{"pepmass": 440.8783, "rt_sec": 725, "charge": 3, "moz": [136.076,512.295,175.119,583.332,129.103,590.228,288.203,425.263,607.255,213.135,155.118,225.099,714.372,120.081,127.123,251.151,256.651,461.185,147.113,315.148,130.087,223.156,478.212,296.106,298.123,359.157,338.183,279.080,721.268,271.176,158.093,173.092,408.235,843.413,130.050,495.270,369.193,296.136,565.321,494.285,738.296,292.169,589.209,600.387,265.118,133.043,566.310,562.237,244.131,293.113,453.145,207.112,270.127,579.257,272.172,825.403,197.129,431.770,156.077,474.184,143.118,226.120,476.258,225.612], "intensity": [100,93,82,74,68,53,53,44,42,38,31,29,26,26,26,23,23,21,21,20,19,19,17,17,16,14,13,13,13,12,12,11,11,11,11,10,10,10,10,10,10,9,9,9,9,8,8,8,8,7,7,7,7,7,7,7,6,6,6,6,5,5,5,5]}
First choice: (+26)-KC(cam)YEMASHLR
Assignment confidence: highly likely, 90%
PTMs: an acetaldehyde adduct on the N-terminus and carbamidomethylation on C2 | Theoretical neutral mass: 1319.6115 Da | Matched intensity: 77% | Cleavages seen: 9 of 9 | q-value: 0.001 | Source protein: Profilin-1 (PFN1, P07737) | Precursor neutral mass: 1319.613 Da
Annotation: 175.119 -> y1 +R, 288.203 -> y2 +L, 425.263 -> y3 +H, 213.135 -> y3++, 512.295 -> y4 +S, 256.651 -> y4++, 583.332 -> y5 +A, 292.169 -> y5++, 714.372 -> y6 +M, 843.413 -> y7 +E, 155.118 -> b1 +(+26)-K, 315.148 -> b2 +C(cam), 478.212 -> b3 +Y, 607.255 -> b4 +E, 738.296 -> b5 +M, 158.093 -> y1-NH3, 271.176 -> y2-NH3, 408.235 -> y3-NH3, 494.285 -> y4-H2O, 495.270 -> y4-NH3, 565.321 -> y5-H2O, 566.310 -> y5-NH3, 825.403 -> y7-H2O, 298.123 -> b2-NH3, 461.185 -> b3-NH3, 590.228 -> b4-NH3, 721.268 -> b5-NH3, 127.123 -> a1, 579.257 -> a4, 223.156 -> int(HL-CO), 225.099 -> int(SH), 251.151 -> int(HL), 265.118 -> int(YE-CO), 293.113 -> int(YE), 296.136 -> int(ASH), 338.183 -> int(SHL), 453.145 -> int(C(cam)YE), 133.043 -> Imm-C(cam), 136.076 -> Imm-Y

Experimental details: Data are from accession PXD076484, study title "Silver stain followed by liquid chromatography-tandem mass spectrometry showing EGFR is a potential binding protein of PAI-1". Organism: Homo sapiens. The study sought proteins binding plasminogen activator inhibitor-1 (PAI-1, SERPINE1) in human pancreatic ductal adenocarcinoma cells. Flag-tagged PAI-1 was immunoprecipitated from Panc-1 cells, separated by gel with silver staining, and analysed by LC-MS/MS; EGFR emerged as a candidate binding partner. The sample: strain: Panc-1; material: pancreatic ductal adenocarcinoma cells; treatment: pull-down with bait Flag-PAI-1; extract: anti-Flag immunoprecipitate. The proteins underwent trypsin digestion. Fragment spectra were generated by HCD and measured on Q Exactive Plus.